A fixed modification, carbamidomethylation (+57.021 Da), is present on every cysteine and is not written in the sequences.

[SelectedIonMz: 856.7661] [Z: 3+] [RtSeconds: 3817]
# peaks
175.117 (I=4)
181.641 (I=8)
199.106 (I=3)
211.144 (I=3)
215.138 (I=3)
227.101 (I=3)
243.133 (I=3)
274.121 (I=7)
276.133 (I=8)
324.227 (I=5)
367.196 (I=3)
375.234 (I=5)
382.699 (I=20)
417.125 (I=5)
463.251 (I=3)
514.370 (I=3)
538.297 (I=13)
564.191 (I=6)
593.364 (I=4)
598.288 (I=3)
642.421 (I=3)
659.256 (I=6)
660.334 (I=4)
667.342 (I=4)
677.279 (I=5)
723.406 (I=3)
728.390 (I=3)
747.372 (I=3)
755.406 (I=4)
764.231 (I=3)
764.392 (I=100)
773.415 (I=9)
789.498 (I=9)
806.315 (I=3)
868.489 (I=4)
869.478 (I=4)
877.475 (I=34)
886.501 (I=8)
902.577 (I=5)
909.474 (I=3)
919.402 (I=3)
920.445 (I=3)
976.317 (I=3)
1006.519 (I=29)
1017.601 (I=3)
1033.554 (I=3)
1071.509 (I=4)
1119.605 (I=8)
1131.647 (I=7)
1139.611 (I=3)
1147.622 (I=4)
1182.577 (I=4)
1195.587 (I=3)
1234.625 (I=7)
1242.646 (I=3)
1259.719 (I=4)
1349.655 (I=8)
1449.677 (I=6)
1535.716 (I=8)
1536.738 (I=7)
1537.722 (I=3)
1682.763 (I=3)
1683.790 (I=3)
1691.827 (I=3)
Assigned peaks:
175.117 y1
199.106 internal PE-28
211.144 internal PL
215.138 internal LE-28
227.101 internal PE
243.133 internal LE
276.133 b2
324.227 internal PLL
375.234 y3
382.699 y6^2+
417.125 internal GEDD
538.297 y4
660.334 b6
667.342 y5
747.372 y6-17
755.406 b7-18
764.392 y6
773.415 b7
868.489 b8-18
869.478 b8-17
877.475 y7
886.501 b8
1006.519 y8
1119.605 y9
1234.625 y10
1349.655 y11
1449.677 b13
1535.716 y13
1691.827 b15
Suggested sequence: FQSSPLLLFGEDDLELPEYSLR (confidence 99%)
Modified residues: none; Molecular formula: C118H178N26O38; Calculated monoisotopic mass: 2567.2795 Da; Precursor mass error: -1.2 ppm; Cleavages seen: 15 of 21; Precursor neutral mass: 2567.276 Da; Residues whose order the peaks leave open: F1-Q2, S3-L6, G10-E11, S20-L21
Looks chimeric with: ICLELVHSNELQNDLFQLLLR, 3+, precursor 856.46. Ions: b2 274.121, y4 514.370, y6 789.498, y7 902.577, y8 1017.601, y9 1131.647

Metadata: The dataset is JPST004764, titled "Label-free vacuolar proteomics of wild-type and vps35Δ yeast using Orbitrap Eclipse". The origin of the sample is Saccharomyces cerevisiae. The sample: strain: BY4741; material: isolated vacuoles; genotype: vps35 deletion; time: stationary phase. The proteins were cleaved with trypsin. How were the spectra acquired? On Orbitrap Eclipse, using HCD.